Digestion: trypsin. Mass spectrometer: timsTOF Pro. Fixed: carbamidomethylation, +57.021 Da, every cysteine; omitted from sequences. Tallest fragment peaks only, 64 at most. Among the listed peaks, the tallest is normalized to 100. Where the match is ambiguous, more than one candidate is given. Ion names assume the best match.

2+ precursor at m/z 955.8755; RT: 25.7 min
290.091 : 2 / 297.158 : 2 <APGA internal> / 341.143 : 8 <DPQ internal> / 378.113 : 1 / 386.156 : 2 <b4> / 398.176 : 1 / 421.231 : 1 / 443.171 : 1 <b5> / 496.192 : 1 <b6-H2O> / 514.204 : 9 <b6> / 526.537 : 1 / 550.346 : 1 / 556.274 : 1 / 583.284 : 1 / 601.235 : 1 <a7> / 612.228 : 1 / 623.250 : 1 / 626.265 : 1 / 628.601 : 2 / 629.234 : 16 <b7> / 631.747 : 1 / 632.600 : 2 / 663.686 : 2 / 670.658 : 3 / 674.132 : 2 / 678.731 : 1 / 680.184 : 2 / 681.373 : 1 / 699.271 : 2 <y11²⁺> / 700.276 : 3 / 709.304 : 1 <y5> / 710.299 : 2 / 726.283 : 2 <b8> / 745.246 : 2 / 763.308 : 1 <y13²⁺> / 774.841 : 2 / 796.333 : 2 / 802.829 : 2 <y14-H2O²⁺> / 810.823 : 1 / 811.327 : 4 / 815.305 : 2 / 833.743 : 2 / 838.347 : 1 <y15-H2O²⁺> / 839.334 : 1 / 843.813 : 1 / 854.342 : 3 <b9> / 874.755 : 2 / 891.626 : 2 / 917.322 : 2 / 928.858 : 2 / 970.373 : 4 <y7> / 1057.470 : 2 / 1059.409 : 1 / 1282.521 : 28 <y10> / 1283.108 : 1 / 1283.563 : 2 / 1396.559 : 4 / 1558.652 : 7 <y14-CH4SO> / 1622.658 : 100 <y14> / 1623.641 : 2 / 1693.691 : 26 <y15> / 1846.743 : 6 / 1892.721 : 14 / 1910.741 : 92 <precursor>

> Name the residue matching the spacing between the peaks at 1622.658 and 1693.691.
The residue mass of alanine (A) is 71.037, which matches the gap of 71.033.

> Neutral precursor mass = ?
From (m/z − 1.00728) × 2 we get 1909.736 Da.

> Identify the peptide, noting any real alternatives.
* GCAPGADPQSNM[Oxidation]CELCK (confidence 0.99)

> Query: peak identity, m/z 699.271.
The peak at m/z 699.271 comes from y11²⁺, that is, the last 11 residues (DPQSNMCELCK), charge 2+.

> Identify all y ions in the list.
y5, y7, y10, y11, y13, y14 and y15.